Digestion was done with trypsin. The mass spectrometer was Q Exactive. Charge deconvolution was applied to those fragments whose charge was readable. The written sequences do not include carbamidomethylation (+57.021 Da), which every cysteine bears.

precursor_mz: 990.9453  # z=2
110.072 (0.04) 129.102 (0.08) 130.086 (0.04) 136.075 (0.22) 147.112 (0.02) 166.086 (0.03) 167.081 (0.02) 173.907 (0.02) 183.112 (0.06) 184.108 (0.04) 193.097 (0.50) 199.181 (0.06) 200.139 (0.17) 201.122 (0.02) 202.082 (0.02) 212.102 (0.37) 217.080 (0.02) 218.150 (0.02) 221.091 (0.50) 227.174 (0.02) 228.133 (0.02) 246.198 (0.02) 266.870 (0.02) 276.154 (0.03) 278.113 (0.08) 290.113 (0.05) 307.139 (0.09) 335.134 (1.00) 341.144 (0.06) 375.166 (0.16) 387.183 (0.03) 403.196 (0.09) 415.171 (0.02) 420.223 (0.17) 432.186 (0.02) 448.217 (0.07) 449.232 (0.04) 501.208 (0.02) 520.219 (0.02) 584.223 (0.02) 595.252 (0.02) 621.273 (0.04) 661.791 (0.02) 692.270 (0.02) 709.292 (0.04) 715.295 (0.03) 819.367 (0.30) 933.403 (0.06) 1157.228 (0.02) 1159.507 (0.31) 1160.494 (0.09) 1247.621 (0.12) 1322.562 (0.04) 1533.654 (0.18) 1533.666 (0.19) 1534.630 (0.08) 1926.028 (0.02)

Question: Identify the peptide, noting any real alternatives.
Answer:
  GYNIPNYPENPTTDEEK, very high

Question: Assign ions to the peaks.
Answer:
- 147.11: y1
- 276.15: y2
- 520.22: y4
- 621.27: y5
- 819.37: y7
- 933.40: y8
- 1159.51: y10
- 1322.56: y11
- 661.79: y11 2+
- 1533.67: y13
- 221.09: b2
- 335.13: b3
- 448.22: b4
- 129.10: y1-H2O
- 130.09: y1-NH3
- 387.18: y3-H2O
- 193.10: a2
- 307.14: a3
- 420.22: a4
- 184.11: internal-PN-CO
- 200.14: internal-NI-CO
- 212.10: internal-PN
- 217.08: internal-TD
- 228.13: internal-NI
- 278.11: internal-YN
- 341.14: internal-PEN
- 375.17: internal-PNY
- 136.08: immonium Y

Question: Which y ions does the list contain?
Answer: y1, y2, y4, y5, y7, y8, y10, y11 and y13.